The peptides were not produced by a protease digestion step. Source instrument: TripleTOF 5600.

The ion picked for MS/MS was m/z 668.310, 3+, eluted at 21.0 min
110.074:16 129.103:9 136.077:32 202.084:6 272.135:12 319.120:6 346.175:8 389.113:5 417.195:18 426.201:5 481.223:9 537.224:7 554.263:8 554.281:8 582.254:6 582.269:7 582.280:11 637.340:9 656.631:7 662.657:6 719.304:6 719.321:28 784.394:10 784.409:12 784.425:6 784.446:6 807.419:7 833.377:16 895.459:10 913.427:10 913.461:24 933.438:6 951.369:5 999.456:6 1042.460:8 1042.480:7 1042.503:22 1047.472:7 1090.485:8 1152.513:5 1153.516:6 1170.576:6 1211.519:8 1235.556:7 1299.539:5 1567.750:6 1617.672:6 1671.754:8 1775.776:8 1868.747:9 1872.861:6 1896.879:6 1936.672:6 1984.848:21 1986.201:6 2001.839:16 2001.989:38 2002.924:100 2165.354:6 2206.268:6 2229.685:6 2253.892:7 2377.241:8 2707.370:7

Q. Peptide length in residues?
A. It has 15 residues.

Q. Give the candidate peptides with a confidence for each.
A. DRYFHNQEEFLRFDS (prob. 0.99)

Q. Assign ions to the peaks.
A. p at 2002.924, immonium Y at 136.077, b5 at 719.321, b6²⁺ at 417.195, b6 at 833.377, immonium H at 110.074, b2 at 272.135, y6 at 784.394, y7-H2O at 895.459, y7 at 913.427, b7²⁺ at 481.223, y5 at 637.340, b8 at 1090.485, a4 at 554.281, b4 at 582.269, b8-NH3²⁺ at 537.224, y8 at 1042.480, y9-NH3 at 1153.516, p-NH3³⁺ at 662.657, y9 at 1170.576, y9-H2O at 1152.513